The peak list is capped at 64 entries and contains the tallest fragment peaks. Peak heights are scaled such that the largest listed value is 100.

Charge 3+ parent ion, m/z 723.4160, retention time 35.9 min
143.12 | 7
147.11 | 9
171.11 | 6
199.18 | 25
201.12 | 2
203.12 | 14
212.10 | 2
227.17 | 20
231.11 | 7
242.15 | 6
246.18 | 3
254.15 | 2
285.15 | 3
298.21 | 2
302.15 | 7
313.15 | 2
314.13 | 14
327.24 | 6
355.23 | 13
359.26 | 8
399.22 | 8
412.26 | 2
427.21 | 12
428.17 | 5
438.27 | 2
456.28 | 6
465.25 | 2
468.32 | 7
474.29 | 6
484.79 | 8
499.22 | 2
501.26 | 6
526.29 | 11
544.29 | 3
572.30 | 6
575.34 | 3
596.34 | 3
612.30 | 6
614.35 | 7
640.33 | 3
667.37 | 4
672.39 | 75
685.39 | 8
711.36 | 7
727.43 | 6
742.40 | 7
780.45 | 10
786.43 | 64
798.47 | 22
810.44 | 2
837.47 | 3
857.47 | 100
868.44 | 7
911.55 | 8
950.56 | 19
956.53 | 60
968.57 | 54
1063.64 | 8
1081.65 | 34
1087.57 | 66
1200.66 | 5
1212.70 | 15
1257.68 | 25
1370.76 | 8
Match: ILAGLTTGALGIMVANPTDLVK
Assignment confidence: near certain
Modifications: none | Molecular formula: C97H170N24O29S | Mass error: -1.1 ppm | Intensity explained: 89% | Bonds covered: 18 of 21 | Protein: Mitochondrial uncoupling protein 1 (PUMP1, O81845) | Taxon: Arabidopsis thaliana | Order not fixed by the main ion series: T6-G8
Identified fragments:
143.12 | 7 <int GL-CO>
147.11 | 9 <y1>
171.11 | 6 <int GL>
199.18 | 25 <a2>
201.12 | 2 <?>
203.12 | 14 <int MV-CO>
212.10 | 2 <int NP>
227.17 | 20 <b2>
231.11 | 7 <int MV>
242.15 | 6 <int LAG>
246.18 | 3 <y2>
254.15 | 2 <?>
285.15 | 3 <int VAN>
298.21 | 2 <b3>
302.15 | 7 <int GIM>
313.15 | 2 <int NPT>
314.13 | 14 <int PTD>
327.24 | 6 <a4>
355.23 | 13 <b4>
359.26 | 8 <y3>
399.22 | 8 <?>
412.26 | 2 <?>
427.21 | 12 <int PTDL>
428.17 | 5 <int NPTD>
438.27 | 2 <?>
456.28 | 6 <y4-H2O>
465.25 | 2 <?>
468.32 | 7 <b5>
474.29 | 6 <y4>
484.79 | 8 <?>
499.22 | 2 <?>
501.26 | 6 <?>
526.29 | 11 <int PTDLV>
544.29 | 3 <y10^2+>
572.30 | 6 <?>
575.34 | 3 <y5>
596.34 | 3 <?>
612.30 | 6 <?>
614.35 | 7 <?>
640.33 | 3 <?>
667.37 | 4 <?>
672.39 | 75 <y6>
685.39 | 8 <?>
711.36 | 7 <?>
727.43 | 6 <b8>
742.40 | 7 <?>
780.45 | 10 <b9-H2O>
786.43 | 64 <y7>
798.47 | 22 <b9>
810.44 | 2 <?>
837.47 | 3 <?>
857.47 | 100 <y8>
868.44 | 7 <?>
911.55 | 8 <b10>
950.56 | 19 <b11-H2O>
956.53 | 60 <y9>
968.57 | 54 <b11>
1063.64 | 8 <b12-H2O>
1081.65 | 34 <b12>
1087.57 | 66 <y10>
1200.66 | 5 <y11>
1212.70 | 15 <b13>
1257.68 | 25 <y12>
1370.76 | 8 <y13>

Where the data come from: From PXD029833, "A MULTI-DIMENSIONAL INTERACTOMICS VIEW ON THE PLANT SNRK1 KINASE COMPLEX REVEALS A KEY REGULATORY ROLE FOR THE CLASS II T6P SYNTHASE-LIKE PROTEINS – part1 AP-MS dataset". organism=Arabidopsis thaliana. The proteins had been digested by trypsin.